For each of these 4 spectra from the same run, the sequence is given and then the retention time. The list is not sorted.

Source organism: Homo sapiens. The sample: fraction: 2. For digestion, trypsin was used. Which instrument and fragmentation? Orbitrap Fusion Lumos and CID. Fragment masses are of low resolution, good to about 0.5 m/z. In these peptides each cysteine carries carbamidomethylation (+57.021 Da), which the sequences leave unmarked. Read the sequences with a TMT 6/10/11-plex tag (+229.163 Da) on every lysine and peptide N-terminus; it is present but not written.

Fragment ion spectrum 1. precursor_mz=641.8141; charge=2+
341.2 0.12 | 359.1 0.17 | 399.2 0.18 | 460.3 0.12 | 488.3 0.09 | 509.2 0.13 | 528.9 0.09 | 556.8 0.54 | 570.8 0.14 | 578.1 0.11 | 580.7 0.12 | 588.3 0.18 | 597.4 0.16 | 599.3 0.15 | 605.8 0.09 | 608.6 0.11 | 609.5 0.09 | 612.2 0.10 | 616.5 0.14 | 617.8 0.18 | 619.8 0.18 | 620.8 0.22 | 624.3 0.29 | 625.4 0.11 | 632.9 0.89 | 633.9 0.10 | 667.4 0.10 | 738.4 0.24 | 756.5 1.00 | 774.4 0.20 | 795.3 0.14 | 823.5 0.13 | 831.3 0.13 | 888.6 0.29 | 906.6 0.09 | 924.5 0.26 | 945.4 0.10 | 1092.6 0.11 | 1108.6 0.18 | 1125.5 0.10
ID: EEQSAGNYR
Confidence: 99%
Alternatives: nothing close
Fragment matches: 359.1 = b1, 460.3 = a2, 488.3 = b2, 509.2 = y4, 588.3 = a3, 599.3 = b3-NH3, 616.5 = b3, 632.9 = precursor-H2O 2+, 667.4 = y6, 756.5 = b5-H2O, 774.4 = b5, 795.3 = y7, 831.3 = b6, 924.5 = y8, 945.4 = b7, 1108.6 = b8
Retention time: 13.6 min

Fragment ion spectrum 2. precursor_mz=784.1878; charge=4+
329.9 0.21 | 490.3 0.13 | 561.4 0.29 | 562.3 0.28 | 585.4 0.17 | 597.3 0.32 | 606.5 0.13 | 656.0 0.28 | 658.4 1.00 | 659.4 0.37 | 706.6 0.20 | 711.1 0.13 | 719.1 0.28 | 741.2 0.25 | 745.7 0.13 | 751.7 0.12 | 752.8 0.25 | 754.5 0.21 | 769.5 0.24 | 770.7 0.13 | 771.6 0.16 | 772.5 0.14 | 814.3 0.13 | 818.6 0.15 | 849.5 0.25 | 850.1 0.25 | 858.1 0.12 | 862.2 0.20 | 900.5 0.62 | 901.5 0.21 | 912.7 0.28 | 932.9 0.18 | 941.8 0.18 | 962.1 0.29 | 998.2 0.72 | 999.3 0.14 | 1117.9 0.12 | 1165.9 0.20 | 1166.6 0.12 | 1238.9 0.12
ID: NAFPLGAPTLVTSQATTLSTFQPANK
Confidence: 99%
Alternatives: nothing close
Fragment matches: 329.9 = y4 2+, 490.3 = y2, 561.4 = y3, 606.5 = b10 2+, 656.0 = b11 2+, 658.4 = y4, 706.6 = b12 2+, 719.1 = y11 2+, 754.5 = y12 2+ or b5-H2O, 814.3 = b14 2+, 818.6 = y13 2+, 849.5 = b15 2+, 862.2 = y14 2+, 900.5 = b7, 901.5 = b7 13C, 912.7 = y15 2+, 941.8 = b17-H2O 2+, 962.1 = y16 2+, 998.2 = b18-H2O 2+, 1117.9 = y19 2+, 1165.9 = b21-H2O 2+, 1238.9 = b22 2+
Retention time: 132.6 min

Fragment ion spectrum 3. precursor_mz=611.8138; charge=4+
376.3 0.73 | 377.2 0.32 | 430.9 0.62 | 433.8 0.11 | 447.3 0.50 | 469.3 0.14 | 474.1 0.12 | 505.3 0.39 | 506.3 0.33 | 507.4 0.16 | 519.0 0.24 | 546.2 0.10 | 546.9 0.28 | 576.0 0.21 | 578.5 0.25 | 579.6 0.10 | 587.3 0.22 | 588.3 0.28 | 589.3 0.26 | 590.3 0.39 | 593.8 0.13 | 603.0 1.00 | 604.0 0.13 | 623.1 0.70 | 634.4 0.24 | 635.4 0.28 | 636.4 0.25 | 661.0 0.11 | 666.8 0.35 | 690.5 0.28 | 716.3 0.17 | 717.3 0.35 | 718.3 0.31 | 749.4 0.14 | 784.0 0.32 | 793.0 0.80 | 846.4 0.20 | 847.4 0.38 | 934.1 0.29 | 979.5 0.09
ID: AHSPMIAVGSDDSSPNAMAK
Confidence: 99%
Alternatives: nothing close
Fragment matches: 376.3 = y1, 430.9 = y6 2+, 433.8 = b6 2+, 447.3 = y2, 469.3 = b7 2+, 519.0 = b8 2+, 578.5 = y3, 579.6 = y3 13C, 749.4 = b13 2+, 784.0 = b14-H2O 2+, 793.0 = b14 2+, 846.4 = y15 2+, 934.1 = b17 2+
Retention time: 63.1 min

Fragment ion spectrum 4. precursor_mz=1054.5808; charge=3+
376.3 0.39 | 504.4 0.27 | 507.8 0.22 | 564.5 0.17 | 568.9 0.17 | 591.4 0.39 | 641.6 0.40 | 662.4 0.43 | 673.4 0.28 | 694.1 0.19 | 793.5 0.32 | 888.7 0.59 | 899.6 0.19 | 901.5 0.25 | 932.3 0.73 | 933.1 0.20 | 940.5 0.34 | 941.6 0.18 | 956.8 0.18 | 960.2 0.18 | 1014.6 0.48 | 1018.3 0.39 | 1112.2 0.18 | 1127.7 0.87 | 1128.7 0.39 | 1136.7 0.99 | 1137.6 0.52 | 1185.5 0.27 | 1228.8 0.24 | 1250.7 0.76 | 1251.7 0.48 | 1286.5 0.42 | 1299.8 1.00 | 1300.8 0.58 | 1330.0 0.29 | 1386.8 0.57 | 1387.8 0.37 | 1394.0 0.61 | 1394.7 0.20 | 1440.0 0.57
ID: SVASVGGNIITASPISDLNPVFMASGAK
Confidence: 99%
Alternatives: nothing close
Fragment matches: 376.3 = y1, 504.4 = y3, 507.8 = b9 2+, 564.5 = b10 2+, 568.9 = y9 2+, 591.4 = y4, 662.4 = y5, 673.4 = b5, 694.1 = b13 2+, 793.5 = y6, 888.7 = y15 2+, 901.5 = b8, 932.3 = y16 2+, 940.5 = y7, 941.6 = y7 13C, 956.8 = b18 2+, 1014.6 = b9, 1018.3 = y18 2+, 1127.7 = b10, 1128.7 = b10 13C, 1136.7 = y9, 1137.6 = y9 13C, 1185.5 = b22 2+, 1228.8 = b11, 1250.7 = y10, 1251.7 = y10 13C, 1286.5 = b24 2+, 1299.8 = b12, 1300.8 = b12 13C, 1330.0 = b25 2+, 1386.8 = b13, 1387.8 = b13 13C, 1394.0 = b27 2+
Retention time: 150.3 min